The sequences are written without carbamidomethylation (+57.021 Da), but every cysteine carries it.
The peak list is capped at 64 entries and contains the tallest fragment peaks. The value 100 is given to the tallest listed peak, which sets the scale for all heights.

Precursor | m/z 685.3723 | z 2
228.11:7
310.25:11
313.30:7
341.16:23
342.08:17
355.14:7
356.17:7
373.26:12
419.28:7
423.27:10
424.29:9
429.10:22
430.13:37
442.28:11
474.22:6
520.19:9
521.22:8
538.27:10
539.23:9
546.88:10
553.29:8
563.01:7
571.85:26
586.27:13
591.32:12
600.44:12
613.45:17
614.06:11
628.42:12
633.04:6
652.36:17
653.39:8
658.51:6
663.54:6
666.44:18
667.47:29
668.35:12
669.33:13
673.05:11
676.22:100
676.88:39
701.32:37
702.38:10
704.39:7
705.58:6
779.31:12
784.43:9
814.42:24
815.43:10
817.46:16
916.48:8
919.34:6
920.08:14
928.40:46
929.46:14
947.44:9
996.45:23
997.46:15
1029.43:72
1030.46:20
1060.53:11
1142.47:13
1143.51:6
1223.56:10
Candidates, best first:
1. GGLLTNIDYLYK [0.99]
Modifications: none; Calculated mass: 1368.7289 Da; Explained intensity: 54%; Bonds covered: 10 of 11; Residues whose order the peaks leave open: none
Peak identities:
228.11:7 [b3+]
310.25:11 [y2+]
313.30:7 [a4+]
341.16:23 [b4+]
342.08:17 [?]
355.14:7 [?]
356.17:7 [?]
373.26:12 [?]
419.28:7 [?]
423.27:10 [y3+]
424.29:9 [?]
429.10:22 [?]
430.13:37 [?]
442.28:11 [b5+]
474.22:6 [?]
520.19:9 [?]
521.22:8 [?]
538.27:10 [b6-H2O+]
539.23:9 [?]
546.88:10 [?]
553.29:8 [?]
563.01:7 [?]
571.85:26 [y9++]
586.27:13 [y4+]
591.32:12 [?]
600.44:12 [?]
613.45:17 [?]
614.06:11 [?]
628.42:12 [y10++]
633.04:6 [?]
652.36:17 [b7-NH3+]
653.39:8 [b7-NH3+ iso1]
658.51:6 [?]
663.54:6 [?]
666.44:18 [?]
667.47:29 [?]
668.35:12 [?]
669.33:13 [b7+]
673.05:11 [?]
676.22:100 [p-H2O++]
676.88:39 [?]
701.32:37 [y5+]
702.38:10 [y5+ iso1]
704.39:7 [?]
705.58:6 [?]
779.31:12 [?]
784.43:9 [b8+]
814.42:24 [y6+]
815.43:10 [y6+ iso1]
817.46:16 [?]
916.48:8 [?]
919.34:6 [a9+]
920.08:14 [?]
928.40:46 [y7+]
929.46:14 [?]
947.44:9 [b9+]
996.45:23 [?]
997.46:15 [?]
1029.43:72 [y8+]
1030.46:20 [y8+ iso1]
1060.53:11 [b10+]
1142.47:13 [y9+]
1143.51:6 [y9+ iso1]
1223.56:10 [b11+]

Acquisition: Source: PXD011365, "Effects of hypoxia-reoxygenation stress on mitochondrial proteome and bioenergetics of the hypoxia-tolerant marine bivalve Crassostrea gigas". The sample comes from Magallana gigas. Recorded for this sample: material: gill mitochondria; extract: phosphoprotein-enriched mitochondrial proteins. Peptides were generated by digestion with trypsin. MS2 resolution: low (0.5 m/z tolerance).